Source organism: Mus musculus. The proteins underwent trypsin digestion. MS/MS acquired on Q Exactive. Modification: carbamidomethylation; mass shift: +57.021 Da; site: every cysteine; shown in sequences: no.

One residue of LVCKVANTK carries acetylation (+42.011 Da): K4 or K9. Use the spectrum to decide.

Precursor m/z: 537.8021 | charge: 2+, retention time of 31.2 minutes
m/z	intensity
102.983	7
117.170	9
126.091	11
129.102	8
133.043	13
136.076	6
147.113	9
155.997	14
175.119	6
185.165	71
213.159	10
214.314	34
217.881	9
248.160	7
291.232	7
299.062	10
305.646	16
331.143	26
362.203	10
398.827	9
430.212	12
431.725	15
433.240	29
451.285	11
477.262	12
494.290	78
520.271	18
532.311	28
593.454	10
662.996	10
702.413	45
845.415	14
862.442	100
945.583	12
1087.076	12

Take y3 at 362.203, y4 at 433.240 and y5 at 532.311: this evidence fits K4 and not K9. The modification resides on K4; written in full, LVCK(ac)VANTK.

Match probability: 99%
Peak annotations: y1 = 147.113; y2 = 248.160; y3 = 362.203; y4 = 433.240; y5 = 532.311; y6 = 702.413; y7 = 862.442; y7^2+ = 431.725; b2 = 213.159; y1-H2O = 129.102; y7-NH3 = 845.415; a2 = 185.165; internal-CK(ac) = 331.143; internal-VCK(ac) = 430.212; immonium K(ac)-NH3 = 126.091; immonium C(cam) = 133.043